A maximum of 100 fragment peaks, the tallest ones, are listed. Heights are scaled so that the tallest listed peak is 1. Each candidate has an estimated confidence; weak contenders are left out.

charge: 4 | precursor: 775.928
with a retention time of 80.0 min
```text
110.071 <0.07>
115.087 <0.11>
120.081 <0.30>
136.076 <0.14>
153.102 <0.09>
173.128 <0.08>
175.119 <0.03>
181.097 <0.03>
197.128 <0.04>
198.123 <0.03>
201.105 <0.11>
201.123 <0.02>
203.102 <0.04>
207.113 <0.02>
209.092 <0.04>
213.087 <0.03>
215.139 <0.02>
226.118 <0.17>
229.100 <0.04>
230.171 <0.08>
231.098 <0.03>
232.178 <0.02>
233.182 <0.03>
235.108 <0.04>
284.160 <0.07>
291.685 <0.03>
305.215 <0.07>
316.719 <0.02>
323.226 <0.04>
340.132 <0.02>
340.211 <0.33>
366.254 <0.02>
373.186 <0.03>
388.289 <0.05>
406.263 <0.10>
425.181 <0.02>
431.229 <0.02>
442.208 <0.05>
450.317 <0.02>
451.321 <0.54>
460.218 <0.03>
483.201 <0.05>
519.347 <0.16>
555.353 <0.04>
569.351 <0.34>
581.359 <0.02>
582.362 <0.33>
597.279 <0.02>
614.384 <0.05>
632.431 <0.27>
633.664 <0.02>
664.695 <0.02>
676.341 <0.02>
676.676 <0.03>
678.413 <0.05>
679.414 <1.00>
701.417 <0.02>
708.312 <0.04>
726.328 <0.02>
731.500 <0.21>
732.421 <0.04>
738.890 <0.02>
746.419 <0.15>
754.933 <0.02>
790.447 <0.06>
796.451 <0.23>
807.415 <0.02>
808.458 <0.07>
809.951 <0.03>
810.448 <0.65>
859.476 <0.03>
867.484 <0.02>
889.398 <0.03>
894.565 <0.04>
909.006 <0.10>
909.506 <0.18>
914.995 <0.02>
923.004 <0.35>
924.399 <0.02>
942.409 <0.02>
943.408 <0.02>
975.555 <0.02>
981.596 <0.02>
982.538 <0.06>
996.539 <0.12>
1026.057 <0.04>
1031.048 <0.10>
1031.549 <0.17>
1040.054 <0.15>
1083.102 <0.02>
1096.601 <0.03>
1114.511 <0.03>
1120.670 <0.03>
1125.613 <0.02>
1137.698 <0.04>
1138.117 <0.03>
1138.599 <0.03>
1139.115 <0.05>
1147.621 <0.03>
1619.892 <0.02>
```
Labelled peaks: imm(F) at 120.081, imm(Y) at 136.076, internal SL-CO at 173.128, internal LT-H2O at 197.128, internal QP-CO at 198.123, internal PM-CO at 201.105, internal SL at 201.123, internal TE-CO at 203.102, internal FS-CO at 207.113, internal TE-H2O at 213.087, internal LT at 215.139, internal QP at 226.118, internal PM at 229.100, internal TE at 231.098, internal FS at 235.108, y_2++ at 291.685, cleaved tag at 305.215, y_3++ at 340.211, internal PQF at 373.186, b_1+ at 406.263, y_1+ at 451.321, internal PQFS at 460.218, internal PPC[Carbamidomethyl]Q at 483.201, b_2+ at 519.347, b_7++ at 569.351, y_2+ at 582.362, b_3+ at 632.431, y_3+ at 679.414, internal PPC[Carbamidomethyl]QPQ at 708.312, b_4+ at 731.500, b_10++ at 746.419, y_4-H2O+ at 790.447, y_4+ at 808.458, b_11++ at 810.448, b_5+ at 894.565, y_5+ at 909.506, b_13++ at 923.004, b_6+ at 981.596, b_14++ at 996.539, b_15-H2O++ at 1031.048, b_15-NH3++ at 1031.549, b_15++ at 1040.054, b_16++ at 1096.601, b_7-NH3+ at 1120.670, b_7+ at 1137.698, b_17-H2O++ at 1138.117, b_17-NH3++ at 1138.599, b_11+ at 1619.892
Candidates, best first:
- [TMTpro]-TILVYSRPPC[Carbamidomethyl]QPQFSLTEPMK[TMTpro]	very high, 99%
Elemental formula: C128[13C]14H228N30[15N]4O38S2; Monoisotopic mass: 3099.6746 Da; Intensity explained: 77%; Bonds covered: 17 of 20; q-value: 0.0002; Neutral mass: 3099.683 Da

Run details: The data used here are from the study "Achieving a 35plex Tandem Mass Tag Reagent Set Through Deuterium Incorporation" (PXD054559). Biological source: Homo sapiens. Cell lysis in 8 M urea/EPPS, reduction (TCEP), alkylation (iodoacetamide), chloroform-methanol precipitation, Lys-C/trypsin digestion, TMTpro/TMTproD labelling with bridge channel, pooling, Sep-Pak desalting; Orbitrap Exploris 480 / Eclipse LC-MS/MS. Experimental condition: material: cells. The peptides result from digestion with trypsin. MS/MS fragmentation: HCD.